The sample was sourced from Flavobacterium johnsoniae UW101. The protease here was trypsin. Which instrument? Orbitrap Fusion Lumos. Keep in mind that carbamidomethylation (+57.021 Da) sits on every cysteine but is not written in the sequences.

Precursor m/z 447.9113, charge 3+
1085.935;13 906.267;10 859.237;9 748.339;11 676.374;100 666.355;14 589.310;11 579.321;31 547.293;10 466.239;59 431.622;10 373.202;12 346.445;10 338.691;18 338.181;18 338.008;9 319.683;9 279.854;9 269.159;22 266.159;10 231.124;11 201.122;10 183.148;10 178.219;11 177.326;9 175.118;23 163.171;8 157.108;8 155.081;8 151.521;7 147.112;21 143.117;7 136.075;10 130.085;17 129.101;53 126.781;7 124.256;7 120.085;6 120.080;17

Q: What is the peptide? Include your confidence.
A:
1. KHEGITPIQYR [secure, 99%]

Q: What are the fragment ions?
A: y5 at 676.374, y3 at 466.239, y4 at 579.321, y1 at 175.118, y2 at 338.181, y5²⁺ at 338.691, b6 at 666.355, b7-H2O²⁺ at 373.202, b5-H2O at 547.293, b2 at 266.159, immonium Y at 136.075, y1-H2O at 157.108

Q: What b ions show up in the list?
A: b2 and b6.

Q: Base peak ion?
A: m/z 676.374 is assigned as y5, that is, the last 5 residues (PIQYR), charge 1+.